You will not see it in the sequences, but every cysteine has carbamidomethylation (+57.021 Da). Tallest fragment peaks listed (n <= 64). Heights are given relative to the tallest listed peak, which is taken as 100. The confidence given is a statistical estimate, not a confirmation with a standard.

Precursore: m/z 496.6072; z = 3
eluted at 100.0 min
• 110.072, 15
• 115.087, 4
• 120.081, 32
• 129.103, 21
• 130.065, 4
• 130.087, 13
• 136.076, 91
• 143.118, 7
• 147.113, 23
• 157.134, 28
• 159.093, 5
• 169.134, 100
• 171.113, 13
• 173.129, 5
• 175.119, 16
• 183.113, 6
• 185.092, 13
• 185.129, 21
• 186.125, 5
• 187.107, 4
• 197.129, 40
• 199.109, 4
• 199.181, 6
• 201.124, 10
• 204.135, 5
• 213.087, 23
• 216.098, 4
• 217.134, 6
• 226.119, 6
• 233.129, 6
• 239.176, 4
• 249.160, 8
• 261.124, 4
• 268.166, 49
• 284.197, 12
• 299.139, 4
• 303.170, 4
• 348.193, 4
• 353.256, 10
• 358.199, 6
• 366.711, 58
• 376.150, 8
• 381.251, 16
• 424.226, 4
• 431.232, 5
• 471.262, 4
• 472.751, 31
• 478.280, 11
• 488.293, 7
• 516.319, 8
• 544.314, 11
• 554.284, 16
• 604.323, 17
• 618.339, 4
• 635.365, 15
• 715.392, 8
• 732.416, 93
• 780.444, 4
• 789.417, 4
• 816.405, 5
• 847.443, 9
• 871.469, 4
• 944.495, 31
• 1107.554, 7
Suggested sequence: PVAIYPDPFRQGK
Assignment confidence: confident, 99%
Competing matches: n/a
Formula: C70H106N18O18; Theoretical neutral mass: 1486.7932 Da; Matched intensity: 84%; Cleavages seen: 10 of 12; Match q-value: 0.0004; From protein: Glutamine synthetase (gln-3, Q9U307); Residues: 86-98; Species: Caenorhabditis elegans; Precursor neutral mass: 1486.800 Da; Residues whose order the peaks leave open: P1-V2, R10-Q11
Assignments:
169.134,a2
732.416,y6
136.076,Y immonium
366.711,y6(2+)
268.166,b3
197.129,b2
120.081,F immonium
944.495,y8
472.751,y8(2+)
157.134,internal AI-28
147.113,y1
213.087,internal PD
129.103,y1-18
185.129,internal AI
554.284,y9(2+)
381.251,b4
635.365,y5
130.087,y1-17
171.113,internal VA
185.092,internal PD-28
284.197,internal VAI
544.314,b5
353.256,a4
847.443,y7
516.319,a5
715.392,y6-17
376.150,internal YPD
488.293,y4
1107.554,y9
143.118,internal VA-28
233.129,internal YP-28
358.199,y6-17(2+)
186.125,y2-18
204.135,y2
431.232,y11(3+)
424.226,y7(2+)
348.193,internal AIY
618.339,y5-17
261.124,internal YP
187.107,y2-17

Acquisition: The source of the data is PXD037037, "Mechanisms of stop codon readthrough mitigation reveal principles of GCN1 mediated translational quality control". The study's record names Caenorhabditis elegans and Homo sapiens. The peptides come from proteins digested with trypsin. MS/MS on Q Exactive HF, fragmentation by HCD.